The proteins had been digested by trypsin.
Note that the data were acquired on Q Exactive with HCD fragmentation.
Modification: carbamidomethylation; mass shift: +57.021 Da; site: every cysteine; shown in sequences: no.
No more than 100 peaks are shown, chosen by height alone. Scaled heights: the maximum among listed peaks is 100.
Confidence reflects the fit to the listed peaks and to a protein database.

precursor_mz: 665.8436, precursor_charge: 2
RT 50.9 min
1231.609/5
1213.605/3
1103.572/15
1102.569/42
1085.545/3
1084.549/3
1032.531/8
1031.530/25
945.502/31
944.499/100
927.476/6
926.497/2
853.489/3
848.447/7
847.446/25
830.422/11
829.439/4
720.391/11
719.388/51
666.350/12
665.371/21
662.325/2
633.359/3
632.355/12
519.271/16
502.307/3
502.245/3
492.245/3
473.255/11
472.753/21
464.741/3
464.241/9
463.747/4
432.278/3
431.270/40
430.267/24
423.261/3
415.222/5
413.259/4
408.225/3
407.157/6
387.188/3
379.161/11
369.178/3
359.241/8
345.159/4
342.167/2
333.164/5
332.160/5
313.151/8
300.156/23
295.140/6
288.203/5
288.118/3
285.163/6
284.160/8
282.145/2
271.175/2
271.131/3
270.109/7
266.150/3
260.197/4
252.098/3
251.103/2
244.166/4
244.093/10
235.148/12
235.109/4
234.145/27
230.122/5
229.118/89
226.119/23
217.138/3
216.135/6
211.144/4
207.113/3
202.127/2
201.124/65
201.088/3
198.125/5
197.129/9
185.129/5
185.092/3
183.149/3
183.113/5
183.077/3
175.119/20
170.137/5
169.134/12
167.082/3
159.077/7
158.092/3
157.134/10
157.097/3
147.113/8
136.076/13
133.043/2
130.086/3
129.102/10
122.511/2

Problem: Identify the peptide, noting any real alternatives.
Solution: VEASPQSLCALR (99%)

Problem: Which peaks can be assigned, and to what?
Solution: {"133.04": "imm C(cam)", "157.10": "internal SP-CO", "157.13": "internal AL-CO", "158.09": "y1-NH3", "159.08": "internal AS", "167.08": "internal SP-H2O", "175.12": "y1", "183.08": "internal EA-H2O", "185.09": "internal SP", "185.13": "internal AL", "198.13": "internal PQ-CO", "201.09": "internal EA", "201.12": "a2", "202.13": "a2 13C", "226.12": "internal PQ", "229.12": "b2", "230.12": "b2 13C", "270.11": "internal EAS-H2O", "271.18": "y2-NH3", "282.15": "b3-H2O", "288.12": "internal EAS", "288.20": "y2", "295.14": "internal SPQ-H2O", "300.16": "b3", "313.15": "internal SPQ", "345.16": "internal LCA", "359.24": "y3", "369.18": "b4-H2O", "387.19": "b4", "415.22": "y7-H2O^2+", "463.75": "y8-H2O^2+", "464.24": "y8-NH3^2+", "464.74": "y8-NH3^2+ 13C", "472.75": "y8^2+", "473.26": "y8^2+ 13C", "502.25": "y4-NH3", "519.27": "y4", "632.36": "y5", "633.36": "y5 13C", "719.39": "y6", "720.39": "y6 13C", "829.44": "y7-H2O", "830.42": "y7-NH3", "847.45": "y7", "848.45": "y7 13C", "926.50": "y8-H2O", "927.48": "y8-NH3", "944.50": "y8", "945.50": "y8 13C", "1031.53": "y9", "1032.53": "y9 13C", "1084.55": "y10-H2O", "1085.55": "y10-H2O 13C", "1102.57": "y10", "1103.57": "y10 13C", "1213.61": "y11-H2O", "1231.61": "y11"}

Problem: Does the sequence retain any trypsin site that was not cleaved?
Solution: It has none.

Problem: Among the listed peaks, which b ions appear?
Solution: b2, b3 and b4.

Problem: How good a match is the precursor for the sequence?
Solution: Error +1.2 ppm vs. calculated m/z 665.8428.

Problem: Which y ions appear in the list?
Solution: y1, y2, y3, y4, y5, y6, y7, y8, y9, y10 and y11.